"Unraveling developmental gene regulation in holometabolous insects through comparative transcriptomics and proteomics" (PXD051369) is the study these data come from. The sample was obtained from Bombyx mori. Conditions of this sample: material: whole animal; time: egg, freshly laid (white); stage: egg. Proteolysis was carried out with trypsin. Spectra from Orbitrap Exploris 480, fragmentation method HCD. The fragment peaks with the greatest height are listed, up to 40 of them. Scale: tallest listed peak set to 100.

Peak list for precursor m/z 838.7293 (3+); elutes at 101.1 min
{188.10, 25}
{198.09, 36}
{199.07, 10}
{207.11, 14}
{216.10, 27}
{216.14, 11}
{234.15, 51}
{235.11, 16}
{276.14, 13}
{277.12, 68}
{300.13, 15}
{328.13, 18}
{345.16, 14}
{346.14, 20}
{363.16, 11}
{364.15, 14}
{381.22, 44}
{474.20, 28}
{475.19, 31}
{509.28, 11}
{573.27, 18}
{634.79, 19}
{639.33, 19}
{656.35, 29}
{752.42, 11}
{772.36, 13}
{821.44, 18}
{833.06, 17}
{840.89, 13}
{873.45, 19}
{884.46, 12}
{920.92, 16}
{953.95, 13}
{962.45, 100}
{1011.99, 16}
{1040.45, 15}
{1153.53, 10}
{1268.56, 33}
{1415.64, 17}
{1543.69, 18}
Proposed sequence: QSFEVPEQQH[Carbamidomethyl]FTDLDFQFSK, probability 30% / QSFEVPEQQHFTD[Carbamidomethyl]LDFQFSK, probability 5%
Precursor neutral mass: 2513.166 Da
Peak annotations, taking the likeliest candidate:
188.10 a2
198.09 b2-H2O
199.07 b2-NH3
207.11 SF-CO internal
216.10 b2
216.14 y2-H2O
234.15 y2
235.11 SF internal
276.14 FQ internal
277.12 FE internal
345.16 b3-H2O
346.14 b3-NH3
364.15 SFE internal
381.22 y3
474.20 b4-H2O
475.19 b4-NH3
509.28 y4
573.27 b5-H2O
656.35 y5
833.06 precursor-NH3+++
840.89 y13-NH3++
884.46 y7
920.92 b15-H2O++
953.95 y15-NH3++
962.45 y15++
1011.99 y16++